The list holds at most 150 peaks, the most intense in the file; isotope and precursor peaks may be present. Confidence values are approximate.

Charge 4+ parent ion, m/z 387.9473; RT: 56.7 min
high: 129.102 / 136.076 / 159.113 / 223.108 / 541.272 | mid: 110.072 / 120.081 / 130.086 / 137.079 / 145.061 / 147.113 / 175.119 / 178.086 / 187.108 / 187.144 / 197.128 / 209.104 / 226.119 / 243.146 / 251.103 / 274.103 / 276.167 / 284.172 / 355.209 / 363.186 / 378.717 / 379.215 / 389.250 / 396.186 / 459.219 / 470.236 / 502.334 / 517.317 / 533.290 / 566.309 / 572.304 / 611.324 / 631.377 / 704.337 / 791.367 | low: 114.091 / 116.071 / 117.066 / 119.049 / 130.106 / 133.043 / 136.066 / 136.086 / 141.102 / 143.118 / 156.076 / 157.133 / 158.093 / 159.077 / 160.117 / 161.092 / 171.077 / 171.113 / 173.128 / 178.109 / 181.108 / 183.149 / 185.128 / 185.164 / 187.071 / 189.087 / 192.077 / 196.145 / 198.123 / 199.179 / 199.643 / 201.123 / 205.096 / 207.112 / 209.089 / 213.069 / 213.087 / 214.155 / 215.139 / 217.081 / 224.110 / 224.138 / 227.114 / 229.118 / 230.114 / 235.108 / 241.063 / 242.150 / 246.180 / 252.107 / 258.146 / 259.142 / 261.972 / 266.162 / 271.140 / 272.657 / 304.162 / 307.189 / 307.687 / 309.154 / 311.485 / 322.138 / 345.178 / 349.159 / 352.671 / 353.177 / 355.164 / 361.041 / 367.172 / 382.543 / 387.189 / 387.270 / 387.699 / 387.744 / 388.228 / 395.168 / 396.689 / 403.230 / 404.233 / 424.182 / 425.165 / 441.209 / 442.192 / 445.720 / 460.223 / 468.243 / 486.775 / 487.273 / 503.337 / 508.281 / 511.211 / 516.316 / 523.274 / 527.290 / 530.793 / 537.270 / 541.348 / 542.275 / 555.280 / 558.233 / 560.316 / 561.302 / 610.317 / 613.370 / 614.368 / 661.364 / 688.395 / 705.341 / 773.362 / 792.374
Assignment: NKTDISVSYADAHK
Chance of being right: 99%
Modified residues: none
Elemental formula: C66H105N19O24
Calculated monoisotopic mass: 1547.7580 Da
Error: +1.4 ppm
Explained intensity: 39%
Backbone bonds with an ion: 11 of 13
Protein match: RRM domain-containing protein (TRIADDRAFT_63986, B3S0L3)
Residues: 136-149
Observed mass: 1547.760 Da
Residues whose order the peaks leave open: N1-K2, T3-D4
Peak labels:
immonium H 110.072
y1-H2O 129.102
y1-NH3 130.086
y1-H2O+i 130.106
immonium Y 136.076
immonium Y+i 137.079
y1 147.113
y3²⁺ 178.109
b2-NH3 226.119
b4²⁺ 230.114
b2 243.146
y2-H2O 266.162
y5²⁺ 271.140
y2 284.172
int SYA 322.138
int KTD 345.178
y6²⁺ 352.671
y3 355.209
int ADAH 395.168
y7²⁺ 396.186
y7²⁺+i 396.689
b4-H2O 441.209
b4-NH3 442.192
y8²⁺ 445.720
b4 459.219
b4+i 460.223
y4 470.236
y10-NH3²⁺ 537.270
y5 541.272
y5+i 542.275
b5-NH3 555.280
b5 572.304
y6 704.337
y6+i 705.341
y7-H2O 773.362
y7 791.367
y7+i 792.374

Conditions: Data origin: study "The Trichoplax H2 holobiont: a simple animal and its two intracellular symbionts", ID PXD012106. Species: Trichoplax sp. H2. Experimental condition: material: whole animals. The peptides come from proteins digested with trypsin. Measured on Q Exactive (HCD).